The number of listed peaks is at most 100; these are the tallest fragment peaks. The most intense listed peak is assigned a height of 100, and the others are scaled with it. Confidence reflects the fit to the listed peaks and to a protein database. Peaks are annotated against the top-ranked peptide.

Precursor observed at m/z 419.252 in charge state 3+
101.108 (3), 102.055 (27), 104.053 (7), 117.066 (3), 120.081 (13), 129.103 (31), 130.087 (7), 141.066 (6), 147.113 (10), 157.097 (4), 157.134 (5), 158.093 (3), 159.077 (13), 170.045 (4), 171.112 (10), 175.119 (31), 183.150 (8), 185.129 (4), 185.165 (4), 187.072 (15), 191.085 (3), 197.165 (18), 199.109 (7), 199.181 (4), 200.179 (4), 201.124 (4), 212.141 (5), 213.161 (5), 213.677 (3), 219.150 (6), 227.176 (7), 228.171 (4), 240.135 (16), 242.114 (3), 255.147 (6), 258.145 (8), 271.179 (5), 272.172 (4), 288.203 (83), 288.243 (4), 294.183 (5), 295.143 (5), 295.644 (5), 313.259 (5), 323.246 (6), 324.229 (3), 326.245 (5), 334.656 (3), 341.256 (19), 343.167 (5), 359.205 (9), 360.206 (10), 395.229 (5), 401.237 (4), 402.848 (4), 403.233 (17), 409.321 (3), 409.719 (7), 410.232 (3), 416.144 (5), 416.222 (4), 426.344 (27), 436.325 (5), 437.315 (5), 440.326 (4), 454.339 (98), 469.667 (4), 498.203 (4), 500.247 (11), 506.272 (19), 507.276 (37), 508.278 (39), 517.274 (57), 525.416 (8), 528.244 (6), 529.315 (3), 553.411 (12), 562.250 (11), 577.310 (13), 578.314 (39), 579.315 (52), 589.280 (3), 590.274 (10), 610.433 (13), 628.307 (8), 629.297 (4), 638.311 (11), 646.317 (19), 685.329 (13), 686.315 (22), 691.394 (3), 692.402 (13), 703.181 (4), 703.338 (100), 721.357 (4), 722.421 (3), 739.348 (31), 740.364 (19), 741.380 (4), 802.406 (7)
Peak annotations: [(175.12, "y1 +R"), (288.20, "y2 +I"), (403.23, "y3 +D"), (517.27, "y4 +N"), (646.32, "y5 +E"), (703.34, "y6 +G"), (802.41, "y7 +V"), (228.17, "b2 +KV"), (341.26, "b3 +L"), (454.34, "b4 +I"), (553.41, "b5 +V"), (610.43, "b6 +G"), (158.09, "y1-NH3"), (271.18, "y2-NH3"), (500.25, "y4-NH3"), (628.31, "y5-H2O"), (685.33, "y6-H2O"), (686.32, "y6-NH3"), (343.17, "y6-H2O^2"), (323.25, "b3-H2O"), (324.23, "b3-NH3"), (436.33, "b4-H2O"), (437.32, "b4-NH3"), (101.11, "a1"), (200.18, "a2"), (313.26, "a3"), (426.34, "a4"), (525.42, "a5"), (129.10, "internal VG-CO"), (157.10, "internal VG"), (159.08, "internal GE-CO"), (185.17, "internal VL-CO"), (187.07, "internal GE"), (199.18, "internal LI-CO"), (213.16, "internal VL"), (227.18, "internal LI"), (326.25, "internal VLI"), (416.14, "internal GEND"), (102.06, "immonium E")]
ID: KVLIVGENDIR (confidence 99%)
Theoretical neutral mass: 1254.7296 Da
Intensity explained: 55%
Bond coverage: 9 of 10
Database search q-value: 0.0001
Neutral mass: 1254.734 Da
Probable co-eluting peptide: GSLAFSPR, 2+, precursor 417.73. Ions: b3 258.15, y2 272.17, y3 359.21, y4 506.27, y5 577.31

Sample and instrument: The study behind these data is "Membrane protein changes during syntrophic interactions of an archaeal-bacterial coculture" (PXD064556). Organisms in this study: Nitratidesulfovibrio vulgaris str. Hildenborough and Methanococcus maripaludis S2. Conditions of this sample: treatment: monoculture; material: whole cells; medium: CCMA medium, anaerobic, 37 °C; time: stationary phase. Protease used: trypsin. Spectra were acquired by HCD fragmentation; the instrument was Orbitrap Exploris 480.